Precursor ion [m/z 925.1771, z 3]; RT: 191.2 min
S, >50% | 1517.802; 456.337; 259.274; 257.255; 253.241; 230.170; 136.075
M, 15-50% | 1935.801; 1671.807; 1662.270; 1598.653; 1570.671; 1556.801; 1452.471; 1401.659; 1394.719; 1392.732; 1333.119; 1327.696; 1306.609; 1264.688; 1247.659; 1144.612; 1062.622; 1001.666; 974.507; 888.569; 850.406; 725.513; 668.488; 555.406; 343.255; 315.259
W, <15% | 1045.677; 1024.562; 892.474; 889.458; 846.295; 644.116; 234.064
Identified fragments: 136.075 -> imm(Y); 230.170 -> whole tag; 315.259 -> a1; 343.255 -> b1; 456.337 -> b2; 555.406 -> b3; 668.488 -> b4; 725.513 -> b5; 888.569 -> b6; 1001.666 -> b7; 1062.622 -> y7; 1247.659 -> y9-NH3; 1264.688 -> y9; 1556.801 -> y11; 1671.807 -> y12
Assignment: [TMT6plex]-LLVIGYITDYESDQGFK[TMT6plex]PTR
Posterior probability: 99%
PTMs: a TMT 6/10/11-plex tag on the N-terminus and a TMT 6/10/11-plex tag on K17
Chemical formula: C122[13C]8H203N27[15N]2O37
Calculated monoisotopic mass: 2772.5104 Da
Precursor error: -0.3 ppm
Matched intensity: 41%
Bond coverage: 11 of 19
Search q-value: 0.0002
Protein match: Enoyl reductase (ER) domain-containing protein (MGAL_10B037349, A0A8B6CCE9)
Location: 299-318
Organism: Mytilus galloprovincialis
Neutral mass: 2772.509 Da

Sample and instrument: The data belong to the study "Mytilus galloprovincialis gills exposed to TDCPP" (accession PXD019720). Origin (species): Mytilus galloprovincialis. Recorded for this sample: run type: fraction series; material: gills; mixed conditions: control, solvent control (acetone) and TDCPP 10 µg/L at 7 and 28 days; extract: high pH reversed-phase peptide fraction; fraction: fraction 7. The enzyme used for digestion was trypsin. Spectra from LTQ Orbitrap Elite.